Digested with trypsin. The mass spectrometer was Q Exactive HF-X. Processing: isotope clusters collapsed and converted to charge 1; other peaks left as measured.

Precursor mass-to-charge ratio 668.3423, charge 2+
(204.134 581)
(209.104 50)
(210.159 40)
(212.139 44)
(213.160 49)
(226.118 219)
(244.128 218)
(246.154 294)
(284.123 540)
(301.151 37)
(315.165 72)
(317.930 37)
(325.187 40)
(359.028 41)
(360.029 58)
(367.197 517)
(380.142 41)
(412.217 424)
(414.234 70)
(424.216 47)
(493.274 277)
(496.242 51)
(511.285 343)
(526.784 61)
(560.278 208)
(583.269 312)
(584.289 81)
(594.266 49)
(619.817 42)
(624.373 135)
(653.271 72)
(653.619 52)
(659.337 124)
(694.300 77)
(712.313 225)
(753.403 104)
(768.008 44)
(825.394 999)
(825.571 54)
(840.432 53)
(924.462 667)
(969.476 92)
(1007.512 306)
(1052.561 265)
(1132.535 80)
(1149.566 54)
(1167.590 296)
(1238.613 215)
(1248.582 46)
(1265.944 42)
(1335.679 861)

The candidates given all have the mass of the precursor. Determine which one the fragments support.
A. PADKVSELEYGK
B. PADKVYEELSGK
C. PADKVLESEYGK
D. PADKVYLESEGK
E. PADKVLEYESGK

Answer: C (PADKVLESEYGK).

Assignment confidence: high, 99%
Assigned peaks: {"204.134": "y2", "213.160": "internal VL", "244.128": "internal DK", "284.123": "b3", "315.165": "internal ADK", "367.197": "y3", "380.142": "internal SEY", "412.217": "b4", "414.234": "internal ADKV", "493.274": "b5-18", "496.242": "y4", "511.285": "b5", "526.784": "y9^2", "583.269": "y5", "584.289": "y10^2", "619.817": "y11^2", "624.373": "b6", "659.337": "p-18^2", "694.300": "y6-18", "712.313": "y6", "753.403": "b7", "825.394": "y7", "840.432": "b8", "924.462": "y8", "969.476": "b9", "1052.561": "y9", "1132.535": "b10", "1149.566": "y10-18", "1167.590": "y10", "1238.613": "y11", "1335.679": "p"}